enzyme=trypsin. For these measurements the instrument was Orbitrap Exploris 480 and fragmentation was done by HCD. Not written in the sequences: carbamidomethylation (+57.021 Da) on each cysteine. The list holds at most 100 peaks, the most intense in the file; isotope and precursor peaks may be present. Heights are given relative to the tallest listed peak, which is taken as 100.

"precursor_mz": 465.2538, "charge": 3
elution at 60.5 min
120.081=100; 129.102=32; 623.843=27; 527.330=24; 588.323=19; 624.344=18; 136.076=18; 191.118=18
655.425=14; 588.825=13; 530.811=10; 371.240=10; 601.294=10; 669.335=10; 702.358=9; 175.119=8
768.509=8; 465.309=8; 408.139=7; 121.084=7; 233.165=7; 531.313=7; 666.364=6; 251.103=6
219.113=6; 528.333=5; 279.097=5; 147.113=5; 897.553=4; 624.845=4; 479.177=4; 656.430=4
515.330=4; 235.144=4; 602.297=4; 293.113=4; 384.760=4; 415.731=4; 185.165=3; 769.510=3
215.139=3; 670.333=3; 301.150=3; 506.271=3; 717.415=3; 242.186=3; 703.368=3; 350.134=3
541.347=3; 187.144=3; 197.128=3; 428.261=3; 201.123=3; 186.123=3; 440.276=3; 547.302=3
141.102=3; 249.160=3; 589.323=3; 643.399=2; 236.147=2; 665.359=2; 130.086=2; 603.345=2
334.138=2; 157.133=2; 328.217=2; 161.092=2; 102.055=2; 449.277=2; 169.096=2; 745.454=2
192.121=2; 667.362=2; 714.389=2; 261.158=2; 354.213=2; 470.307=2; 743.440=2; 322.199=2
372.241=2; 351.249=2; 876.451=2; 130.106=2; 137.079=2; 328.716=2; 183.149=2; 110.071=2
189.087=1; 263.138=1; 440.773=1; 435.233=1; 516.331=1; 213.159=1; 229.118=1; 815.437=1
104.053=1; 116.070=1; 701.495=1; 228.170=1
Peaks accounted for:
ion	m/z
y1	175.119
y3	371.240
y3++	186.123
y4	470.307
y5	527.330
y6	655.425
y6++	328.217
y7	768.509
y7++	384.760
y8	897.553
y8++	449.277
y9++	530.811
y10++	588.323
y11++	623.843
b2	219.113
b3	334.138
y3-NH3	354.213
y8-H2O++	440.276
a2	191.118
VP internal	197.128
LK internal	242.186
DY-CO internal	251.103
DY internal	279.097
YE internal	293.113
ADY internal	350.134
DYE internal	408.139
ADYE internal	479.177
immonium E	102.055
immonium F	120.081
immonium Y	136.076
immonium F iso1	121.084
immonium Y iso1	137.079
a2 iso1	192.121
y6++ iso1	328.716
y3 iso1	372.241
y8-H2O++ iso1	440.773
y5 iso1	528.333
y9++ iso1	531.313
y10++ iso1	588.825
y10++ iso2	589.323
y11++ iso1	624.344
y11++ iso2	624.845
y6 iso1	656.430
y7 iso1	769.510
Best match: FADYELKGVPVR, 99%
Molecular formula: C65H100N16O18
Explained intensity: 67%
Backbone bonds with an ion: 10 of 11
Neutral mass: 1392.740 Da